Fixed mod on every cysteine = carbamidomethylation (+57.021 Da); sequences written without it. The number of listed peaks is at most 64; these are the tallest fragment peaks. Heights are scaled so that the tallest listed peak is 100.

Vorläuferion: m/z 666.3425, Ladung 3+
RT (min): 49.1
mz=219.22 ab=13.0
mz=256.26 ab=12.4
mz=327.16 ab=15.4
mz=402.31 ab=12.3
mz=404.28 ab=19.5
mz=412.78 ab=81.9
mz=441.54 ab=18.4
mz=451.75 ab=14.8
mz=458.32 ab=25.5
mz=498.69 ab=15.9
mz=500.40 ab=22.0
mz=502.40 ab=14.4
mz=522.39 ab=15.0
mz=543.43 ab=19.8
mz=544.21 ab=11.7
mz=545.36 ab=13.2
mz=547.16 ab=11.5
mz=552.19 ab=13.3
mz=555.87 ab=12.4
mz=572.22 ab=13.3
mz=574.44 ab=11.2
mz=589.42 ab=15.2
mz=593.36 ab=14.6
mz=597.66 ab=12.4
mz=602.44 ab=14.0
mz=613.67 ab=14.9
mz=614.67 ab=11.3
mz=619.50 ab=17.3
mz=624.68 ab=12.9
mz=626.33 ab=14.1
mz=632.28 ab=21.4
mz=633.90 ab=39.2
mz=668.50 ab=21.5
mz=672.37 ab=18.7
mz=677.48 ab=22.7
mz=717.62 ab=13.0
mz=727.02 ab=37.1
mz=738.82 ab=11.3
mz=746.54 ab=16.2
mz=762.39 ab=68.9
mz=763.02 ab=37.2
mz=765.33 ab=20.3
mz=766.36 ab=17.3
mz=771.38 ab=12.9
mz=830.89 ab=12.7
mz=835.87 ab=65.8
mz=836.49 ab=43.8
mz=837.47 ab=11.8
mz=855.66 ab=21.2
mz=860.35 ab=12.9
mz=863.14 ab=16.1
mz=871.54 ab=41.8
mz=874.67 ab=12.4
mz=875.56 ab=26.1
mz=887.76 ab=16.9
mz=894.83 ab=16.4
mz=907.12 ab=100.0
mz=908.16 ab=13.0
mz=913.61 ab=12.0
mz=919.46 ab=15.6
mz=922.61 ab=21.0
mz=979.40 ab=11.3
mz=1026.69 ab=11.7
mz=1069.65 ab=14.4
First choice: LAAAFAVSRSEQDEYALR
Probability: 99%
PTMs: none; Elemental formula: C87H137N25O29; Calculated mass: 1996.0014 Da; Precursor mass error: +2.1 ppm; Bonds covered: 10 of 17; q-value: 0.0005
Fragment matches:
mz=219.22 ab=13.0 label=n/a
mz=256.26 ab=12.4 label=b3
mz=327.16 ab=15.4 label=b4
mz=402.31 ab=12.3 label=n/a
mz=404.28 ab=19.5 label=n/a
mz=412.78 ab=81.9 label=n/a
mz=441.54 ab=18.4 label=n/a
mz=451.75 ab=14.8 label=n/a
mz=458.32 ab=25.5 label=n/a
mz=498.69 ab=15.9 label=n/a
mz=500.40 ab=22.0 label=n/a
mz=502.40 ab=14.4 label=n/a
mz=522.39 ab=15.0 label=y4
mz=543.43 ab=19.8 label=n/a
mz=544.21 ab=11.7 label=n/a
mz=545.36 ab=13.2 label=b6
mz=547.16 ab=11.5 label=n/a
mz=552.19 ab=13.3 label=n/a
mz=555.87 ab=12.4 label=y9²⁺
mz=572.22 ab=13.3 label=n/a
mz=574.44 ab=11.2 label=n/a
mz=589.42 ab=15.2 label=n/a
mz=593.36 ab=14.6 label=n/a
mz=597.66 ab=12.4 label=n/a
mz=602.44 ab=14.0 label=n/a
mz=613.67 ab=14.9 label=n/a
mz=614.67 ab=11.3 label=n/a
mz=619.50 ab=17.3 label=n/a
mz=624.68 ab=12.9 label=n/a
mz=626.33 ab=14.1 label=b7-H2O
mz=632.28 ab=21.4 label=n/a
mz=633.90 ab=39.2 label=y10²⁺
mz=668.50 ab=21.5 label=n/a
mz=672.37 ab=18.7 label=n/a
mz=677.48 ab=22.7 label=y11²⁺
mz=717.62 ab=13.0 label=n/a
mz=727.02 ab=37.1 label=y12²⁺
mz=738.82 ab=11.3 label=n/a
mz=746.54 ab=16.2 label=n/a
mz=762.39 ab=68.9 label=y13²⁺
mz=763.02 ab=37.2 label=n/a
mz=765.33 ab=20.3 label=n/a
mz=766.36 ab=17.3 label=n/a
mz=771.38 ab=12.9 label=n/a
mz=830.89 ab=12.7 label=n/a
mz=835.87 ab=65.8 label=y14²⁺
mz=836.49 ab=43.8 label=n/a
mz=837.47 ab=11.8 label=n/a
mz=855.66 ab=21.2 label=b16²⁺
mz=860.35 ab=12.9 label=n/a
mz=863.14 ab=16.1 label=n/a
mz=871.54 ab=41.8 label=y15²⁺
mz=874.67 ab=12.4 label=n/a
mz=875.56 ab=26.1 label=n/a
mz=887.76 ab=16.9 label=n/a
mz=894.83 ab=16.4 label=n/a
mz=907.12 ab=100.0 label=y16²⁺
mz=908.16 ab=13.0 label=n/a
mz=913.61 ab=12.0 label=n/a
mz=919.46 ab=15.6 label=n/a
mz=922.61 ab=21.0 label=n/a
mz=979.40 ab=11.3 label=n/a
mz=1026.69 ab=11.7 label=n/a
mz=1069.65 ab=14.4 label=n/a

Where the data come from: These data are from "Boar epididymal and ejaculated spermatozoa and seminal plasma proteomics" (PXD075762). The specimen is from Sus scrofa domesticus. Experimental condition: strain: Pietrain; material: epididymal spermatozoa; health: mature fertile; fraction: gel band 14; extract: SDS extraction, SDS-PAGE in-gel tryptic digest. Protein cleavage by trypsin. Fragmentation was carried out by CID, with LTQ Orbitrap Velos as the instrument. Expect fragment mass errors of up to 0.5 m/z.